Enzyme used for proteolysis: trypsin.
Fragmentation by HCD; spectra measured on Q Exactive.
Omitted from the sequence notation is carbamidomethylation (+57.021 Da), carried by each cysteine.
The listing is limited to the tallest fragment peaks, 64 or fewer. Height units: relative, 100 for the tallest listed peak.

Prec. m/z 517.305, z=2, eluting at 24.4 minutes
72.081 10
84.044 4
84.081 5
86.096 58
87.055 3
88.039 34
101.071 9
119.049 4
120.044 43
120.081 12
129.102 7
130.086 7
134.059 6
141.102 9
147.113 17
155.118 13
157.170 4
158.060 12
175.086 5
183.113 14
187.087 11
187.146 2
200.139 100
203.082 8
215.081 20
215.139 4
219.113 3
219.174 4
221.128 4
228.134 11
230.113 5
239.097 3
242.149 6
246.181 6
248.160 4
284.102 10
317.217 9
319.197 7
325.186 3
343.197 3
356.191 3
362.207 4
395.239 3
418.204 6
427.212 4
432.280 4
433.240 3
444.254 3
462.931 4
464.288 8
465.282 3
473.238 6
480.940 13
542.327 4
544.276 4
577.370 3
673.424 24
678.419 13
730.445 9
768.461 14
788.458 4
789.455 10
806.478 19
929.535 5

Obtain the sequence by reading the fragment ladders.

In neutral form, the 2+ precursor at m/z 517.305 has a mass of 1032.595 Da.

y series read C-terminus first; origin at water plus a proton (19.018):
y1 147.113: +128.095 = K
y2 246.181: +99.068 = V
y3 317.217: +71.036 = A
y4 464.288: +147.071 = F
y5 577.370: +113.082 = L/I
y6 678.419: +101.049 = T
y7 806.478: +128.059 = Q
Delta (MH+ - last y): 227.12 = tentatively A + R, or L/I + N, or Q + V, order unknown

We read the b series from the N-terminus, starting from a proton (1.007):
b2 228.134: +227.127 = tentatively A + R, or L/I + N, or Q + V, order unknown
b3 356.191: +128.057 = Q

These singly charged ions give only part of the sequence: [gap 227.127]QTLFAVK. Mass does not tell L from I, so L stands for either.

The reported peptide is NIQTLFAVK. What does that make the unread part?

- NI: calculated 227.127, observed 227.127
The whole peptide comes to 1032.597 Da, against 1032.595 measured.

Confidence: very strong
Annotated peaks: 200.139 a2+, 86.096 imm(L/I), 806.478 y7+, 147.113 y1+, 678.419 y6+, 120.081 imm(F), 228.134 b2+, 72.081 imm(V), 789.455 y7-NH3+, 101.071 imm(Q), 317.217 y3+, 464.288 y4+, 129.102 y1-H2O+, 130.086 y1-NH3+, 242.149 IQ internal, 246.181 y2+, 230.113 QT internal, 84.081 imm(K-NH3), 84.044 imm(Q-NH3), 362.207 TLF internal, 215.139 TL internal, 325.186 IQT-H2O internal, 219.113 FA internal, 577.370 y5+, 356.191 b3+, 343.197 IQT internal, 87.055 a1+, 187.146 TL-CO internal